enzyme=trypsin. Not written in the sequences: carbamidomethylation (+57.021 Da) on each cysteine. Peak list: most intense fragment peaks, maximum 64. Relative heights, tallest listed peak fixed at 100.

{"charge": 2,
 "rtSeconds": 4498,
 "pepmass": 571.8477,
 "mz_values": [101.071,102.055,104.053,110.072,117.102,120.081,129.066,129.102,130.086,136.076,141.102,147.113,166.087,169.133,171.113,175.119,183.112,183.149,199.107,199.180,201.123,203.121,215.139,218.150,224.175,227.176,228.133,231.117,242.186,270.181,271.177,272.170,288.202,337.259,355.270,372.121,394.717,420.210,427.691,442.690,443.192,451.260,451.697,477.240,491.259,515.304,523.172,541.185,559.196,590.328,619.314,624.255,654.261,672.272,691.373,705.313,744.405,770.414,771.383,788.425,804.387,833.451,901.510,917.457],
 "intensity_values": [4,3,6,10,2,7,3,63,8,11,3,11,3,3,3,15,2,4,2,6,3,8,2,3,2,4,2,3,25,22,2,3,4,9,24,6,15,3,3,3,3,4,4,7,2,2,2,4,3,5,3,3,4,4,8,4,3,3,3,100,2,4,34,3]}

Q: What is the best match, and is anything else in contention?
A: LKLPTLGTGSR
Confidence: very strong, 99%

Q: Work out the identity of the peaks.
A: 175.119 y1, 477.240 y5, 590.328 y6, 691.373 y7, 788.425 y8, 394.717 y8++, 901.510 y9, 451.260 y9++, 515.304 y10++, 242.186 b2, 355.270 b3, 770.414 y8-H2O, 224.175 b2-H2O, 337.259 b3-H2O, 171.113 LG internal, 199.107 PT internal, 215.139 TL internal